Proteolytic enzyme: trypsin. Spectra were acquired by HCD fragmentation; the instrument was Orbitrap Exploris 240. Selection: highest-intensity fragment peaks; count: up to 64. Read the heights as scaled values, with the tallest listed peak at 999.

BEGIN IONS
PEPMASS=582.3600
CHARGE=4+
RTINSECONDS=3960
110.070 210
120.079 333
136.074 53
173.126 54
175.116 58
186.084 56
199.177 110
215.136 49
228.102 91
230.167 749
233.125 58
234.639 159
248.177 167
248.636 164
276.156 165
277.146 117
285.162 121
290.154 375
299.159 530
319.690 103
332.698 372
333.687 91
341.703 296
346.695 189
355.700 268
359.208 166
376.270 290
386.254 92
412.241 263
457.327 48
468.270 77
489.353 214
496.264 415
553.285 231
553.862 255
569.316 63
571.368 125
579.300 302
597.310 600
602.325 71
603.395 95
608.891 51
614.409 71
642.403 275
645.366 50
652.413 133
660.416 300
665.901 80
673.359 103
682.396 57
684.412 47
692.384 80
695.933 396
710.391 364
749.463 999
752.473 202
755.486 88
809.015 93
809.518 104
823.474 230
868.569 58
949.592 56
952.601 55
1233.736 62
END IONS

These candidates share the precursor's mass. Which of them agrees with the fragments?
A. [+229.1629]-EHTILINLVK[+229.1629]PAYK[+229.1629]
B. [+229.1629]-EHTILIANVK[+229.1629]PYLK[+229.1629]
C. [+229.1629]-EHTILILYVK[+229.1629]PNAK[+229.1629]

B ([+229.1629]-EHTILIANVK[+229.1629]PYLK[+229.1629]).

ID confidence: 99%
Marked peaks:
imm H: 110.07
imm Y: 136.07
int. AN: 186.08
int. TI: 215.14
whole tag: 230.17
b2++: 248.64
b3-H2O++: 290.15
b3++: 299.16
b4-H2O++: 346.70
b4++: 355.70
b1+: 359.21
y1+: 376.27
b5++: 412.24
int. VK[+229.1629]: 457.33
a2+: 468.27
y2+: 489.35
b2+: 496.26
y5++: 553.86
a3+: 569.32
int. NVK[+229.1629]: 571.37
b3-H2O+: 579.30
b3+: 597.31
y6++: 603.40
int. ANVK[+229.1629]: 642.40
y3+: 652.41
y7++: 660.42
a4+: 682.40
b4-H2O+: 692.38
y8++: 695.93
b4+: 710.39
y4+: 749.46
y9++: 752.47
y10++: 809.02
y10++ isotope: 809.52
b5+: 823.47